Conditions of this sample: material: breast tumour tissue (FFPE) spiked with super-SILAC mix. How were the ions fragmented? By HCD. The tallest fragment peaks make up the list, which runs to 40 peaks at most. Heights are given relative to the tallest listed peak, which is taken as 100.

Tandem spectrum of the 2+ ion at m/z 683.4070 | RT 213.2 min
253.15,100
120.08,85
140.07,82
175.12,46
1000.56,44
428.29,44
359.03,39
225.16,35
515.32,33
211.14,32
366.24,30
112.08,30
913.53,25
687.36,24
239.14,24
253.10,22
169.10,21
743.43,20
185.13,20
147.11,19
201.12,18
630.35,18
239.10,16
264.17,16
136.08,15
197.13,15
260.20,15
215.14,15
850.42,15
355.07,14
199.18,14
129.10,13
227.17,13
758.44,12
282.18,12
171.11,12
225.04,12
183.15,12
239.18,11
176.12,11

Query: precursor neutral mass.
1364.799 Da, i.e. (m/z − 1.00728) × 2.

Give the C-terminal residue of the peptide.
Lysine (K)

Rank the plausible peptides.
(+42.01)-PLLSGLLDSPALK
Match probability: 99%

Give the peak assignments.
253.15 [b2], 140.07 [b1], 1000.56 [y10], 428.29 [y4], 225.16 [a2], 515.32 [y5], 366.24 [b3], 112.08 [a1], 913.53 [y9], 169.10 [int PA], 743.43 [y7], 185.13 [int AL], 147.11 [y1], 201.12 [int LS], 630.35 [y6], 260.20 [y2], 199.18 [int LL-CO], 129.10 [y1-H2O], 227.17 [int LL], 282.18 [int PAL], 171.11 [int GL]

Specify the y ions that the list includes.
y1, y2, y4, y5, y6, y7, y9 and y10.

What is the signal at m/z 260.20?
The annotation at m/z 260.20 is y2, which stands for the last 2 residues (LK), charge 1+.

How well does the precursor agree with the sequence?
The calculated value is m/z 683.4030, and the resulting error is +5.8 ppm.

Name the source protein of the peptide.
Fatty acid synthase (FASN, P49327), residues 1213 to 1225.